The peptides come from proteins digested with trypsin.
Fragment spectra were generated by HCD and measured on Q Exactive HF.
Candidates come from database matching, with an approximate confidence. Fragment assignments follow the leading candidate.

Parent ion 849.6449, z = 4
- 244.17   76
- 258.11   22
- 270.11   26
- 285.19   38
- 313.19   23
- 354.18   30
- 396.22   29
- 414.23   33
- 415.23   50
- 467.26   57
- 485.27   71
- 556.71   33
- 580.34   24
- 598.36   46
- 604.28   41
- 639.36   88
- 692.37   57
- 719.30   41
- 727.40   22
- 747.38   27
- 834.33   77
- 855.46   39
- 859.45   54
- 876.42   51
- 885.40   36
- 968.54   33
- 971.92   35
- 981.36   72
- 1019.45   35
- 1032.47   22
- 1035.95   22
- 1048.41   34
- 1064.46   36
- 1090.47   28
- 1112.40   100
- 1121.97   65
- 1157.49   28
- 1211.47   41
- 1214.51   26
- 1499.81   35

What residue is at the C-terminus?
Lysine, i.e. K.

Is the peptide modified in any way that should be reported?
Yes, list deamidation on N13, oxidation on M26 and carbamidomethylation on C30.

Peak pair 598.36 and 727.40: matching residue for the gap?
A residue mass of 129.04, that of glutamate (E), matches the observed gap of 129.04.

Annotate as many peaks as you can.
244.17 → y2 +PK
604.28 → y5 +AC[Carbamidomethyl]E
719.30 → y6 +D
834.33 → y7 +D
981.36 → y8 +M[Oxidation]
1112.40 → y9 +M
556.71 → y9++
1211.47 → y10 +V
971.92 → y17++
1035.95 → y19++ +GA
1064.46 → y20++ +G
1121.97 → y21++ +N[Deamidated]
1157.49 → y22++ +A
1214.51 → y23++ +N
313.19 → b4
414.23 → b5 +T
485.27 → b6 +A
598.36 → b7 +I
727.40 → b8 +E
855.46 → b9 +Q
968.54 → b10 +L
1048.41 → y9-CH4SO
1032.47 → y20-CH4SO++
396.22 → b5-H2O
467.26 → b6-H2O
580.34 → b7-H2O
285.19 → a4
258.11 → internal EQ

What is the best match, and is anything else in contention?
AGALTAIEQLNAN[Deamidated]GGAGGNKFEVVMM[Oxidation]DDAC[Carbamidomethyl]EPK
Match confidence: fairly high, 95%

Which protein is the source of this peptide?
ABC-type transporter, periplasmic component: HAAT family (livK1, Q0K8G3), residues 48 to 80.

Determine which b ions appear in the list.
b4, b5, b6, b7, b8, b9 and b10.

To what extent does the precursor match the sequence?
The deviation from the calculated m/z of 849.6443 is +0.8 ppm.

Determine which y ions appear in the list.
y2, y5, y6, y7, y8, y9, y10, y17, y19, y20, y21, y22 and y23.